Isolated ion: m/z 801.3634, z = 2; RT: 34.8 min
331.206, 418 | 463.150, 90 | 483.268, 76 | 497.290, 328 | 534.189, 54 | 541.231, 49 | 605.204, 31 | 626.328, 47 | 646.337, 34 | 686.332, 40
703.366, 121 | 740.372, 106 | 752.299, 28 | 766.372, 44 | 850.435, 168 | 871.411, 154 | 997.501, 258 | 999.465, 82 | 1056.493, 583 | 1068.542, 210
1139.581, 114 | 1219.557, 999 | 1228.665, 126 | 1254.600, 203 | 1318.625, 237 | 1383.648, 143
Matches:
1. M(ox)AEDAAFFGDTVPSK (prob. 99%)
Theoretical neutral mass: 1600.7079 Da
Explained intensity: 32%
Protein: Hexokinase-1 (HXK1, Q42525)
Protein positions: 334-348
Taxon: Arabidopsis thaliana
Residues whose order the peaks leave open: M1-A2, D10-K15
Annotation:
646.337,y6
703.366,y7
850.435,y8
997.501,y9
1068.542,y10
1139.581,y11
1254.600,y12
1383.648,y13
463.150,b4
534.189,b5
752.299,b7
686.332,y7-NH3
541.231,b6-CH4SO
Probable co-eluting peptide: VALVYGQMNEPPGAR (2+, m/z 801.41): y6 626.328, y7 740.372, y8 871.411, y10 1056.493, y11 1219.557, y12 1318.625

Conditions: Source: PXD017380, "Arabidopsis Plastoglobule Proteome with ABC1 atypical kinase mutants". The sample material stems from Arabidopsis thaliana. The sample: strain: Col-0; time: 2.5 weeks growth; medium: soil, 16 hour photoperiod. Enzyme used for proteolysis: trypsin. Spectrometer: Q Exactive.